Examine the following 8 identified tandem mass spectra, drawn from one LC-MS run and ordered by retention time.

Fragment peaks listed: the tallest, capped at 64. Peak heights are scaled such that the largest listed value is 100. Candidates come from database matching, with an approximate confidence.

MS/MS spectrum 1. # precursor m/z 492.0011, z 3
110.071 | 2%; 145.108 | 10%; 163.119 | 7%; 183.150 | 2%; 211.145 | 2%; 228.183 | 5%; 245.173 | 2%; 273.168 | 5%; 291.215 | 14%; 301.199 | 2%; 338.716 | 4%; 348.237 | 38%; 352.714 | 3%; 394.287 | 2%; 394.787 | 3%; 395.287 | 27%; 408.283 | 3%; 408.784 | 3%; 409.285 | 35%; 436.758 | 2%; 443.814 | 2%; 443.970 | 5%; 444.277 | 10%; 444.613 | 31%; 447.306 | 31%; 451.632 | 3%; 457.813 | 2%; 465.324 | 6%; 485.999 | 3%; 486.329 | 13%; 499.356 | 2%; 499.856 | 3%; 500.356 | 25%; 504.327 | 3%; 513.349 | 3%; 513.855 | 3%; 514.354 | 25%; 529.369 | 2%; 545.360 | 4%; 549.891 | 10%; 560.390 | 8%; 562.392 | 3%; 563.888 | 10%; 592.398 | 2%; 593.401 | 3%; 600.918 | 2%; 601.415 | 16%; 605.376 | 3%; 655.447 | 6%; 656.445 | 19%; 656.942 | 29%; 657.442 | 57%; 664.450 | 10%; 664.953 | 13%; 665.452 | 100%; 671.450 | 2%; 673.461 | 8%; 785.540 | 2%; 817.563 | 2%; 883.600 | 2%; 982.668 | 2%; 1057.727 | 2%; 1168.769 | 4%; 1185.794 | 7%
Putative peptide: (+144.10)-QK(+144.10)K(+144.10)PLVGK(+144.10) [very high]
Mass error: -5.1 ppm
Taxon: Homo sapiens
Order not shown by the fragments: none
Peak assignments: 145.108 cleaved tag, 183.150 int. PL-CO, 211.145 int. PL, 245.173 a1+, 273.168 b1+, 291.215 y1+, 348.237 y2+, 409.285 b3++, 447.306 y3+, 457.813 b4++, 465.324 y6++, 485.999 precursor-H2O+++, 486.329 precursor-NH3+++, 514.354 b5++, 545.360 b2+, 560.390 y4+, 563.888 b6++, 592.398 b7++, 657.442 y5+, 817.563 b3+

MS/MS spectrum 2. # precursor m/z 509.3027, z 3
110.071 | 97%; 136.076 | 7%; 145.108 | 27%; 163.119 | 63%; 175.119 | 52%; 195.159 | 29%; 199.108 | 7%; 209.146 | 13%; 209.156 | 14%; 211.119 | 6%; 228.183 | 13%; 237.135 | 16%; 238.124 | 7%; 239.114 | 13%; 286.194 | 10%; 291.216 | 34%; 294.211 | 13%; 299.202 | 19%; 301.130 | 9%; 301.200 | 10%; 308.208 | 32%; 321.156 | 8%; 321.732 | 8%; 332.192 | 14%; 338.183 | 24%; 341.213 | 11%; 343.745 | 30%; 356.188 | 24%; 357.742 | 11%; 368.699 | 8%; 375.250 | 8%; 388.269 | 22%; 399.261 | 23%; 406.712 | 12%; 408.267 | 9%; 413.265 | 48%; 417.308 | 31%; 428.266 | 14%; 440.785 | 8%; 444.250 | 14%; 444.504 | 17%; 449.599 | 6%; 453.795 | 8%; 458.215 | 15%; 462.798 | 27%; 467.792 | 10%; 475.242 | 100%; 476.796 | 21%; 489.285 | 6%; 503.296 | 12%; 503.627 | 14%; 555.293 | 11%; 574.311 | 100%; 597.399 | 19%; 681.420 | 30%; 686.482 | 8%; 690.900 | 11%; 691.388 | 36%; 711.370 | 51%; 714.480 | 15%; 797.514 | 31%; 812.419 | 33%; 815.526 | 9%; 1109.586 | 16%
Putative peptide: (+144.10)-K(+144.10)PTVTHVHYR [high]
Mass error: +6.2 ppm
Taxon: Homo sapiens
Order not shown by the fragments: P2-T3
Peak assignments: 110.071 imm(H), 136.076 imm(Y), 145.108 cleaved tag, 175.119 y1+, 199.108 int. PT, 209.156 b1++, 211.119 int. TH-CO, 237.135 int. HV, 238.124 y3++, 239.114 int. TH, 299.202 b3-H2O++, 301.130 int. HY, 308.208 b3++, 321.156 y2-NH3+, 338.183 y2+, 356.188 y5++, 357.742 b4++, 399.261 b5-H2O++, 406.712 y6++, 408.267 b5++, 417.308 b1+, 458.215 y3-NH3+, 467.792 b6-H2O++, 475.242 y3+, 476.796 b6++, 503.296 precursor-H2O+++, 503.627 precursor-NH3+++, 555.293 y9++, 574.311 y4+, 597.399 b3-H2O+, 686.482 a4+, 711.370 y5+, 714.480 b4+, 797.514 b5-H2O+, 812.419 y6+, 815.526 b5+, 1109.586 y9+

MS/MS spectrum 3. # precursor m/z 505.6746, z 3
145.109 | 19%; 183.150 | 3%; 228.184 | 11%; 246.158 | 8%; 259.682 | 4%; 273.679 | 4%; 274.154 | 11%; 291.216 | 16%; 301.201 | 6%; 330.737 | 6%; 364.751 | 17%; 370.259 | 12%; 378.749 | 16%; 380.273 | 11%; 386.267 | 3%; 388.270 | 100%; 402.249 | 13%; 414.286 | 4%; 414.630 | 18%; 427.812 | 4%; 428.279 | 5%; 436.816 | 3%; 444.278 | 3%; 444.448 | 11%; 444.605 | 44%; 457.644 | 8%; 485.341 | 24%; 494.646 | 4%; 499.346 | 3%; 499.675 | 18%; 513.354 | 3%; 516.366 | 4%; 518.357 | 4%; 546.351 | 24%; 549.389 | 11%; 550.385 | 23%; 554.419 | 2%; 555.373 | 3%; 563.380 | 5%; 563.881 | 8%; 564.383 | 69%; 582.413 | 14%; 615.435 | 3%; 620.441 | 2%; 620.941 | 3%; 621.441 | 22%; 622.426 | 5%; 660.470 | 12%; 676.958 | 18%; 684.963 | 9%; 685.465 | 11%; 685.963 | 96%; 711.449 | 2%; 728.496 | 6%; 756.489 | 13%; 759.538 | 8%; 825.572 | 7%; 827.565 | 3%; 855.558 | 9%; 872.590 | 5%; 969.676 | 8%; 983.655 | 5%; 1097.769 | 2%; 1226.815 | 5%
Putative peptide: (+144.10)-EK(+144.10)PIVK(+144.10)PK(+144.10) [very high]
Mass error: -1.5 ppm
Taxon: Homo sapiens
Order not shown by the fragments: none
Peak assignments: 145.109 cleaved tag, 246.158 a1+, 273.679 b2++, 274.154 b1+, 291.216 y1+, 330.737 y3++, 370.259 y2-H2O+, 378.749 b4++, 380.273 y4++, 388.270 y2+, 414.630 y7+++, 428.279 b5++, 436.816 y5++, 485.341 y6++, 499.675 precursor-H2O+++, 518.357 a2+, 546.351 b2+, 555.373 b6-H2O++, 564.383 b6++, 582.413 int. K(+144.10)PIV, 621.441 y7++, 660.470 y3+, 728.496 a4+, 756.489 b4+, 759.538 y4+, 827.565 a5+, 855.558 b5+, 969.676 y6+

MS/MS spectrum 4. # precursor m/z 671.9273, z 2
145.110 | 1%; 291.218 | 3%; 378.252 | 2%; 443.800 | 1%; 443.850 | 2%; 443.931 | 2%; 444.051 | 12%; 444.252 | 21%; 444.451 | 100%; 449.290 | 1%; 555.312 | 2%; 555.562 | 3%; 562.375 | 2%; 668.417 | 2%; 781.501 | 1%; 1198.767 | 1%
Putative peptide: (+144.10)-K(+144.10)HNLLASK(+144.10) [high]
Mass error: -4.3 ppm
Taxon: Homo sapiens
Order not shown by the fragments: K1-N3
Peak assignments: 145.110 cleaved tag, 291.218 y1+, 378.252 y2+, 449.290 y3+, 562.375 y4+, 668.417 b3+, 781.501 b4+

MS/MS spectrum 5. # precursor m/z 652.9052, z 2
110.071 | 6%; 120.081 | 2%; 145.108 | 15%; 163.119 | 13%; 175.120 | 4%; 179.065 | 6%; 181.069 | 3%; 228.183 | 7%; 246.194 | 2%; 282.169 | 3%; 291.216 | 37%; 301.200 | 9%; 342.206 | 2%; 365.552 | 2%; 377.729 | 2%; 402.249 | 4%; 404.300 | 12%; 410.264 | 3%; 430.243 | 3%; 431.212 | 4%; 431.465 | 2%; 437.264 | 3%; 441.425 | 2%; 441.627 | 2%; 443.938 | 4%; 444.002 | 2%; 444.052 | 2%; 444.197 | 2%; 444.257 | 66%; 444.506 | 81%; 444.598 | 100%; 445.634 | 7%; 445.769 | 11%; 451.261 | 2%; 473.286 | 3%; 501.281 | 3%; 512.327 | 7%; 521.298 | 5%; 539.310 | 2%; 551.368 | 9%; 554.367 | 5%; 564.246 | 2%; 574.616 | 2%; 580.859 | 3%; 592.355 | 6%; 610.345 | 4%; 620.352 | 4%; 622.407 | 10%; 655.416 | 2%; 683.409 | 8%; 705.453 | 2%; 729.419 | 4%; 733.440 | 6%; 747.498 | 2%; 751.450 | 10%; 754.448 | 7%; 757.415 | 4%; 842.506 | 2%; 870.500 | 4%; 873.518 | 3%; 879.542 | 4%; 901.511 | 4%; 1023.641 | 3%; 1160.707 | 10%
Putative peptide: (+144.10)-HK(+144.10)EAFLK(+144.10) [very high]
Mass error: -1.5 ppm
Taxon: Homo sapiens
Order not shown by the fragments: none
Peak assignments: 110.071 imm(H), 120.081 imm(F), 145.108 cleaved tag, 282.169 b1+, 291.216 y1+, 377.729 b4++, 404.300 y2+, 451.261 b5++, 473.286 int. K(+144.10)EA, 512.327 y6++, 551.368 y3+, 554.367 b2+, 620.352 int. K(+144.10)EAF, 622.407 y4+, 655.416 a3+, 683.409 b3+, 733.440 y5-H2O+, 751.450 y5+, 754.448 b4+, 873.518 a5+, 901.511 b5+, 1023.641 y6+

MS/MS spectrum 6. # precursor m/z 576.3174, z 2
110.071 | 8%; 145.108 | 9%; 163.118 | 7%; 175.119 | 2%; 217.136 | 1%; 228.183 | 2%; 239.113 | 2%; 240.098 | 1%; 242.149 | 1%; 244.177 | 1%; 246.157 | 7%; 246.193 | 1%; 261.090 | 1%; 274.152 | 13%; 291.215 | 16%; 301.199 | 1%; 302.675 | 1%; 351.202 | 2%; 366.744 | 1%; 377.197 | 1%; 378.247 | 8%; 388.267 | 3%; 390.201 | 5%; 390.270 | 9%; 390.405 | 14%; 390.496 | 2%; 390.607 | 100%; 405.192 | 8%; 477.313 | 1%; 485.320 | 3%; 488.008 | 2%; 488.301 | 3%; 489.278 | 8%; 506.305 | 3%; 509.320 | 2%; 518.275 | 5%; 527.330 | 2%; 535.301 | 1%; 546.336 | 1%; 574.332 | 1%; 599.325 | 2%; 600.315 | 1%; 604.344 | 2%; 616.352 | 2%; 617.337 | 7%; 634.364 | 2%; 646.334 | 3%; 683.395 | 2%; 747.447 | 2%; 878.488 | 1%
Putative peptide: (+144.10)-EMLQQSK(+144.10) [very high]
Mass error: -5.0 ppm
Order not shown by the fragments: none
Peak assignments: 145.108 cleaved tag, 246.157 a1+, 274.152 b1+, 291.215 y1+, 377.197 a2+, 378.247 y2+, 405.192 b2+, 489.278 y3-NH3+, 506.305 y3+, 518.275 b3+, 616.352 y4-H2O+, 617.337 y4-NH3+, 634.364 y4+, 646.334 b4+, 747.447 y5+, 878.488 y6+

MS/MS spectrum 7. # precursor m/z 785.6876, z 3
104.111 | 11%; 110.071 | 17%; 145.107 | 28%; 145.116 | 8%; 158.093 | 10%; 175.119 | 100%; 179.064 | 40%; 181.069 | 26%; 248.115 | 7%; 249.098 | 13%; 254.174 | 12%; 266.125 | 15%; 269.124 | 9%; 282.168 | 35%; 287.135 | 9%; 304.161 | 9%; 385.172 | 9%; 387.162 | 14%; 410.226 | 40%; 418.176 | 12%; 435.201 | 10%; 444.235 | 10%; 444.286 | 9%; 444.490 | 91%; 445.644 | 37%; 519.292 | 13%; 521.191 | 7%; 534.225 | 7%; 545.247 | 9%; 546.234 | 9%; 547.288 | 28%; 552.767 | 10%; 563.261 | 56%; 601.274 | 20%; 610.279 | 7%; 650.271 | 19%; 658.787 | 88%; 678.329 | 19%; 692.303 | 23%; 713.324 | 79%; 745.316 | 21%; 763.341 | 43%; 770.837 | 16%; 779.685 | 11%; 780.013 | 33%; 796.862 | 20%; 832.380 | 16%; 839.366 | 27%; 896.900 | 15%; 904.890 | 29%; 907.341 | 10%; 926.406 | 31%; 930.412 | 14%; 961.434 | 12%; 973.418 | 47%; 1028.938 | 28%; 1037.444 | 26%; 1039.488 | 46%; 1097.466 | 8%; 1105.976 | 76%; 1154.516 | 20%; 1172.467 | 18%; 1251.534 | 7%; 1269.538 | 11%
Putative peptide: (+144.10)-HQHMHDRDDLYAEQMER [very high]
Mass error: +0.3 ppm
Taxon: Homo sapiens
Order not shown by the fragments: none
Peak assignments: 110.071 imm(H), 158.093 y1-NH3+, 175.119 y1+, 254.174 a1+, 266.125 int. QH, 282.168 b1+, 287.135 y2-NH3+, 304.161 y2+, 387.162 int. DRD, 410.226 b2+, 418.176 y3-NH3+, 435.201 y3+, 519.292 a3+, 521.191 int. HMHD, 534.225 int. QHMH, 545.247 y4-H2O+, 546.234 y4-NH3+, 547.288 b3+, 563.261 y4+, 601.274 b8++, 650.271 b9-NH3++, 658.787 b9++, 678.329 b4+, 692.303 y5+, 713.324 y11++, 763.341 y6+, 770.837 y12++, 779.685 precursor-H2O+++, 780.013 precursor-NH3+++, 796.862 b11++, 832.380 b12++, 839.366 y13++, 896.900 b13++, 904.890 y14++, 926.406 y7+, 930.412 b6+, 973.418 y15++, 1028.938 y16-NH3++, 1037.444 y16++, 1039.488 y8+, 1154.516 y9+, 1251.534 y10-H2O+, 1269.538 y10+

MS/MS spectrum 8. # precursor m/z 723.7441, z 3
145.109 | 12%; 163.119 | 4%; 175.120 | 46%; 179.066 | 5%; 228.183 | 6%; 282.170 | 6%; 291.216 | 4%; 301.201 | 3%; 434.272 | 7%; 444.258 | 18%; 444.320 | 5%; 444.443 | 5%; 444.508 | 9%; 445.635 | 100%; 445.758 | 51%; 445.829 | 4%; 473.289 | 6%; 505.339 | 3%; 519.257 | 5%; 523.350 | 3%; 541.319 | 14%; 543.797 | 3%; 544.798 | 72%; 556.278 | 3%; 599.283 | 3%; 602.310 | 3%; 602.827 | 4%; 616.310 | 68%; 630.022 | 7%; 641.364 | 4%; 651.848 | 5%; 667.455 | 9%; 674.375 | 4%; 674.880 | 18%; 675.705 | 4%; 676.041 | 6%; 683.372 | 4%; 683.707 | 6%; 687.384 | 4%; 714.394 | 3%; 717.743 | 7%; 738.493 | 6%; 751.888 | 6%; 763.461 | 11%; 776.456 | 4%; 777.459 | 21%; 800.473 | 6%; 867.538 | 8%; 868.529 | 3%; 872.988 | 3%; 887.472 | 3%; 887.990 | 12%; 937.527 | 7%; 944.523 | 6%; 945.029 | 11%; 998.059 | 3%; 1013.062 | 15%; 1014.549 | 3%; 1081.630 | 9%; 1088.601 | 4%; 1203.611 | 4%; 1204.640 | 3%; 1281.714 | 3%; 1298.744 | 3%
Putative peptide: (+144.10)-HLK(+144.10)AEVDAEK(+144.10)PGATDR [high]
Mass error: +8.7 ppm
Taxon: Homo sapiens
Order not shown by the fragments: A8-E9, G12-D15
Peak assignments: 145.109 cleaved tag, 175.120 y1+, 282.170 b1+, 434.272 b5++, 473.289 int. K(+144.10)AE, 519.257 y5+, 541.319 b7++, 544.798 y9++, 599.283 y6-NH3+, 602.310 y10++, 616.310 y6+, 630.022 y15+++, 641.364 b9++, 651.848 y11++, 667.455 b3+, 717.743 precursor-H2O+++, 738.493 b4+, 751.888 y13++, 777.459 b10++, 867.538 b5+, 887.990 y14++, 944.523 y15++, 945.029 y15++ isotope, 998.059 b15++, 1081.630 b7+, 1088.601 y9+, 1203.611 y10+, 1281.714 b9+

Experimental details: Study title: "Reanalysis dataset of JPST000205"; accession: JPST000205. The sample under study is from Homo sapiens. Proteins were cut into peptides with trypsin. Data were collected on LTQ Orbitrap Velos.